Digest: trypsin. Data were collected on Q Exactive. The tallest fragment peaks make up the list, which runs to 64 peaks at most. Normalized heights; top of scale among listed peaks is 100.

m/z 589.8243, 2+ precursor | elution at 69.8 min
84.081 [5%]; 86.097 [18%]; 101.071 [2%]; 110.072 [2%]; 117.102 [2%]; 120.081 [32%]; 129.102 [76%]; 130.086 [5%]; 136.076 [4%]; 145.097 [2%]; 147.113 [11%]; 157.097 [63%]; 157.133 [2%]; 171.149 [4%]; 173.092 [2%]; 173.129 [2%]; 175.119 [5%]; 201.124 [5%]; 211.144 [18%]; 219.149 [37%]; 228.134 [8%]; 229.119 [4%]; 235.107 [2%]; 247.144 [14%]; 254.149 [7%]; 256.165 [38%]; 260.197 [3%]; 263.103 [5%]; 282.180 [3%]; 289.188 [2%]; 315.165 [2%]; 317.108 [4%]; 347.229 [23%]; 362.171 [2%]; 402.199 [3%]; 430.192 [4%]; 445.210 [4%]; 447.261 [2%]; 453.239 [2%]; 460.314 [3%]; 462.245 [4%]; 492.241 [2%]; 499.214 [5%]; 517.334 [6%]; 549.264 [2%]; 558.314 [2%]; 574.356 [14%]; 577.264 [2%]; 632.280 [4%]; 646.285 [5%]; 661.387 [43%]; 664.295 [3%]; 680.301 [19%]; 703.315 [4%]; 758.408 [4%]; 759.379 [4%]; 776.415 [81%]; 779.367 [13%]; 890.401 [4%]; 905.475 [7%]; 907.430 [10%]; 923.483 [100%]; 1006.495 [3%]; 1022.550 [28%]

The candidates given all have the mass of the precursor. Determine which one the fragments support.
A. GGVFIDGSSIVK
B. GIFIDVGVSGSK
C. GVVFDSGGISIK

(C)
Matched fragment ions of the b and y series: 1 for A, 1 for B and 13 for C.

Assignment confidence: confident
Annotation: y1 (147.113) | y2 (260.197) | y3 (347.229) | y4 (460.314) | y5 (517.334) | y6 (574.356) | y7 (661.387) | y8 (776.415) | y9 (923.483) | y9(2+) (462.245) | y10 (1022.550) | b2 (157.097) | b3 (256.165) | y1-NH3 (130.086) | y8-H2O (758.408) | y9-H2O (905.475) | y9-H2O(2+) (453.239) | a2 (129.102) | IS-CO internal (173.129) | IS internal (201.124) | VF-CO internal (219.149) | GGI internal (228.134) | FD-CO internal (235.107) | VF internal (247.144) | FD internal (263.103) | SGGI internal (315.165) | DSGG internal (317.108) | VFD internal (362.171) | K-NH3 immonium (84.081) | L/I immonium (86.097) | F immonium (120.081)